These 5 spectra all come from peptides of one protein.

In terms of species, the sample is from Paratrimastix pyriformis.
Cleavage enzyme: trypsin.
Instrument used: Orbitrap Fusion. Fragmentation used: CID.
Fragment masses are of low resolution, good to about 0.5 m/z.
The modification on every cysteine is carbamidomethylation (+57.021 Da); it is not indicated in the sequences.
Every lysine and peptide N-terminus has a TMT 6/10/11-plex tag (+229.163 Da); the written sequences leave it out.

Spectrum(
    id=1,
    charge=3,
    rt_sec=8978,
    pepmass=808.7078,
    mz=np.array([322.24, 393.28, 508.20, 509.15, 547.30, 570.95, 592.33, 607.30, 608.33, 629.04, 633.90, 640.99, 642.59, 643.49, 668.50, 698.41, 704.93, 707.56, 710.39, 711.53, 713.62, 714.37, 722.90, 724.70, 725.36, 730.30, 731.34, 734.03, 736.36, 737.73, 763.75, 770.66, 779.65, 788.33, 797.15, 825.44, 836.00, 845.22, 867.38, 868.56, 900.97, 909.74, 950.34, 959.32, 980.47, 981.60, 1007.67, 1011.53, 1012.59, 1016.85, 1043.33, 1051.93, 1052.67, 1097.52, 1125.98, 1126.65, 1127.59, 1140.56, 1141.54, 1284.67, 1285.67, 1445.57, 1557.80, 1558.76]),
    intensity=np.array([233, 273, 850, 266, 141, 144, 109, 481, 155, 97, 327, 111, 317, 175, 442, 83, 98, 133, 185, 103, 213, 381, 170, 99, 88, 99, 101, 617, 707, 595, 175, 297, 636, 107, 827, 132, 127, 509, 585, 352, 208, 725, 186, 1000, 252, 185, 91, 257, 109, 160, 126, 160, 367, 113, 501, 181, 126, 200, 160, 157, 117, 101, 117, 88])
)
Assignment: FGLYDGEDGTCLMEVDAFR
Match probability: 0.99
Peaks accounted for:
m/z 322.24: y2
m/z 393.28: y3
m/z 508.20: y4
m/z 509.15: y4 isotope
m/z 547.30: b3
m/z 570.95: y9++
m/z 592.33: b9++
m/z 607.30: y5
m/z 608.33: y5 isotope
m/z 633.90: b10-H2O++
m/z 640.99: y11-H2O++
m/z 642.59: b10++
m/z 698.41: y12-H2O++
m/z 707.56: y12++
m/z 710.39: b4
m/z 711.53: b4 isotope
m/z 722.90: b11++
m/z 736.36: y6
m/z 779.65: b12++
m/z 825.44: b5
m/z 836.00: b13-H2O++
m/z 845.22: b13++
m/z 867.38: y7
m/z 868.56: y7 isotope
m/z 909.74: b14++
m/z 959.32: b15++
m/z 980.47: y8
m/z 981.60: y8 isotope
m/z 1007.67: b16-H2O++
m/z 1011.53: b7
m/z 1012.59: b7 isotope
m/z 1016.85: b16++
m/z 1051.93: b17++
m/z 1125.98: b18++
m/z 1126.65: b8
m/z 1127.59: b8 isotope
m/z 1140.56: y9
m/z 1141.54: y9 isotope
m/z 1284.67: b10
m/z 1285.67: b10 isotope
m/z 1557.80: b12
m/z 1558.76: b12 isotope

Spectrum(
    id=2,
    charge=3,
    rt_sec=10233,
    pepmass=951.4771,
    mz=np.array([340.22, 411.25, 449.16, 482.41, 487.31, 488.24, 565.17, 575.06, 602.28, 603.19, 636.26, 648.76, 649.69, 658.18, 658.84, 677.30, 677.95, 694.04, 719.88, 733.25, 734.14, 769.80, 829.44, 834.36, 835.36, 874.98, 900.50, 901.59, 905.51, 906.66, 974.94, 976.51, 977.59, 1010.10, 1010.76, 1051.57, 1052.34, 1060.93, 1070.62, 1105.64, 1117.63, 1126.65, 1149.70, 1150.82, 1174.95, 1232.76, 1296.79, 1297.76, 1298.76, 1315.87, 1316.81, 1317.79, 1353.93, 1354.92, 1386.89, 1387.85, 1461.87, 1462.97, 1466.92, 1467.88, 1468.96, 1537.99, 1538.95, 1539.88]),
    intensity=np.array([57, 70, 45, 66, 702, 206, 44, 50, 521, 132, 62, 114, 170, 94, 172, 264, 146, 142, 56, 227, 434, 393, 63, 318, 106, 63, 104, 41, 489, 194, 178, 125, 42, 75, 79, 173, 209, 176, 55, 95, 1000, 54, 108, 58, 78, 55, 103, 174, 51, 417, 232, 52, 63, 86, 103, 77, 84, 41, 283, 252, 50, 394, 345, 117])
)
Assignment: VDQFDAPFFGIAPIEAATMDPSQR
Match probability: 0.99
Peaks accounted for:
m/z 487.31: y4
m/z 488.24: y4 isotope
m/z 602.28: y5
m/z 603.19: y5 isotope
m/z 658.18: y12++
m/z 694.04: y13++
m/z 733.25: y6
m/z 734.14: b11++
m/z 769.80: b12++
m/z 834.36: y7
m/z 835.36: y7 isotope
m/z 905.51: y8 or b6
m/z 974.94: b16++ or y18++
m/z 976.51: y9
m/z 977.59: y9 isotope
m/z 1051.57: b18-H2O++
m/z 1060.93: b18++
m/z 1105.64: y10
m/z 1149.70: b8
m/z 1150.82: b8 isotope
m/z 1296.79: b9
m/z 1315.87: y12
m/z 1316.81: y12 isotope
m/z 1353.93: b10
m/z 1386.89: y13
m/z 1387.85: y13 isotope
m/z 1466.92: b11
m/z 1467.88: b11 isotope
m/z 1537.99: b12
m/z 1538.95: b12 isotope

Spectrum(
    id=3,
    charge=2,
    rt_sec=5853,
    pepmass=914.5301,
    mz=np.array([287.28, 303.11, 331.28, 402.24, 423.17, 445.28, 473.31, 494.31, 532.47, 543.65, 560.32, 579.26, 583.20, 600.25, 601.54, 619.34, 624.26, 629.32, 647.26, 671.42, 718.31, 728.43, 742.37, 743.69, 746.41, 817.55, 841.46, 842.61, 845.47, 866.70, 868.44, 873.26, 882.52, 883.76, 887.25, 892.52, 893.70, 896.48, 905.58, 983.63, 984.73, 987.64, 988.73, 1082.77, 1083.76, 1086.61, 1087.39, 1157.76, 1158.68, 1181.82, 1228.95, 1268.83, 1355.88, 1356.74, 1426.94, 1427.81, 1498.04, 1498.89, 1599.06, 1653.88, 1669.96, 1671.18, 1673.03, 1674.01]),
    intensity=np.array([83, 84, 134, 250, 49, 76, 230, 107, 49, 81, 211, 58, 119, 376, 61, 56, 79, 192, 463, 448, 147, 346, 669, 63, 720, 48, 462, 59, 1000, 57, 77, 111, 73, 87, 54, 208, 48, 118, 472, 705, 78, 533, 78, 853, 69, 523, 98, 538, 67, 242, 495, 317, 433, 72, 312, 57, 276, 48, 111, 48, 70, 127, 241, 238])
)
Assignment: TAASSVVAAVAAPTVQR
Match probability: 0.99
Peaks accounted for:
m/z 303.11: y2
m/z 331.28: b1
m/z 402.24: y3 or b2
m/z 445.28: a3
m/z 473.31: b3
m/z 532.47: a4
m/z 560.32: b4
m/z 600.25: y5
m/z 619.34: a5
m/z 629.32: b5-H2O
m/z 647.26: b5
m/z 671.42: y6
m/z 718.31: a6
m/z 728.43: b6-H2O
m/z 742.37: y7
m/z 746.41: b6
m/z 817.55: a7
m/z 841.46: y8
m/z 842.61: y8 isotope
m/z 845.47: b7
m/z 905.58: precursor-H2O++
m/z 983.63: y10
m/z 984.73: y10 isotope
m/z 987.64: b9
m/z 988.73: b9 isotope
m/z 1082.77: y11
m/z 1083.76: y11 isotope
m/z 1086.61: b10
m/z 1157.76: b11
m/z 1158.68: b11 isotope
m/z 1181.82: y12
m/z 1228.95: b12
m/z 1268.83: y13
m/z 1355.88: y14
m/z 1356.74: y14 isotope
m/z 1426.94: y15 or b14
m/z 1498.04: y16
m/z 1498.89: y16 isotope
m/z 1653.88: b16

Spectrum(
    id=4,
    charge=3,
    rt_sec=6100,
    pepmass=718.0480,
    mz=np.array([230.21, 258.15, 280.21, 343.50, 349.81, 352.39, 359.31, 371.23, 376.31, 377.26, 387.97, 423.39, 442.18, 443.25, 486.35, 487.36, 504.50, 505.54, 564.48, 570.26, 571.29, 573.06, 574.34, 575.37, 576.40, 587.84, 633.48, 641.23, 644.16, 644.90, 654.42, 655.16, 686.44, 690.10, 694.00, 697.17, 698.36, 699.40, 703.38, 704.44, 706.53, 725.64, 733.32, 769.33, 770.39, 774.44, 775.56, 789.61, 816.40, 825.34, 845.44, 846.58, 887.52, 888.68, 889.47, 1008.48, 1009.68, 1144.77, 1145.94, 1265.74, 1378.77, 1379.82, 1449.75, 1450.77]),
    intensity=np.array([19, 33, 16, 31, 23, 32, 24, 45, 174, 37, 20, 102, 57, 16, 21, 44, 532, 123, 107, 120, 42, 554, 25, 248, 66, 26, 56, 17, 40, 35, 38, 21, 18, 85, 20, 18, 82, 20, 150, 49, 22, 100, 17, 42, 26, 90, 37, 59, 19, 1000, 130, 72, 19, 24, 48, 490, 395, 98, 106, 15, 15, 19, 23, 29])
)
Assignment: EPNQFYPCLAQAQK
Match probability: 0.99
Peaks accounted for:
m/z 352.39: y4++
m/z 376.31: y1
m/z 377.26: y1 isotope
m/z 387.97: y5++
m/z 423.39: b5++
m/z 486.35: y2-H2O
m/z 487.36: y2-NH3
m/z 504.50: y2
m/z 505.54: y2 isotope
m/z 564.48: y8-NH3++
m/z 570.26: b3
m/z 571.29: b3 isotope
m/z 573.06: y8++
m/z 575.37: y3
m/z 576.40: y3 isotope
m/z 633.48: b8++
m/z 654.42: y9++
m/z 690.10: b9++
m/z 698.36: b4
m/z 699.40: b4 isotope
m/z 703.38: y4
m/z 704.44: y4 isotope
m/z 725.64: b10++
m/z 774.44: y5
m/z 775.56: y5 isotope
m/z 789.61: b11++
m/z 825.34: b12++
m/z 845.44: b5
m/z 846.58: b5 isotope
m/z 887.52: y6
m/z 1008.48: b6
m/z 1009.68: b6 isotope
m/z 1144.77: y8
m/z 1449.75: b10

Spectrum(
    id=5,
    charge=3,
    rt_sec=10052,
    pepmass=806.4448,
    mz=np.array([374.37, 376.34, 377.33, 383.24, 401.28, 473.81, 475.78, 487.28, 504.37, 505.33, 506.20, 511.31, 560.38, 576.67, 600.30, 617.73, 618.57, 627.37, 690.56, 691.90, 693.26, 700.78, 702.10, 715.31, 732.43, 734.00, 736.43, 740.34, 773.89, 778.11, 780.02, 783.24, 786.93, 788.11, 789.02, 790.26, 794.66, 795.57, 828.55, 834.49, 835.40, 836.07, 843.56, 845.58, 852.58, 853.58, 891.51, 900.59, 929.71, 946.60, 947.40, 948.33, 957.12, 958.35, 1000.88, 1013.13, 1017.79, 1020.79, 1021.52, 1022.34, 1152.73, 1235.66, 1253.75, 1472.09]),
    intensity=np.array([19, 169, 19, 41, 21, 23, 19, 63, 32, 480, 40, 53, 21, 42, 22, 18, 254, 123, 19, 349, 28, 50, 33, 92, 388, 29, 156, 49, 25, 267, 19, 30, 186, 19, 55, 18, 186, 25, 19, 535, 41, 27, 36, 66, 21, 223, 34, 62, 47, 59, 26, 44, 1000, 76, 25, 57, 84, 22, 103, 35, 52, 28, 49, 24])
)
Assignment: FAEYLPAMTFATLNIEK
Match probability: 0.99
Peaks accounted for:
m/z 376.34: y1
m/z 473.81: y6++
m/z 487.28: y2-H2O
m/z 505.33: y2
m/z 506.20: y2 isotope
m/z 618.57: y3 or b9-H2O++
m/z 627.37: b9++
m/z 691.90: b10-H2O++
m/z 715.31: y4-NH3
m/z 732.43: y4
m/z 736.43: b11++
m/z 740.34: b4
m/z 778.11: b12-H2O++
m/z 783.24: y12++
m/z 786.93: b12++
m/z 834.49: b13-H2O++
m/z 843.56: b13++
m/z 845.58: y5
m/z 853.58: b5
m/z 891.51: b14-H2O++
m/z 900.59: b14++
m/z 946.60: y6
m/z 957.12: b15++
m/z 1017.79: y7
m/z 1021.52: b7 or b16++
m/z 1152.73: b8
m/z 1235.66: b9-H2O
m/z 1253.75: b9

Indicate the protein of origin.
Narbonolide/10-deoxymethynolide synthase PikA1 (PAPYR_8948, A0ABQ8U9J5).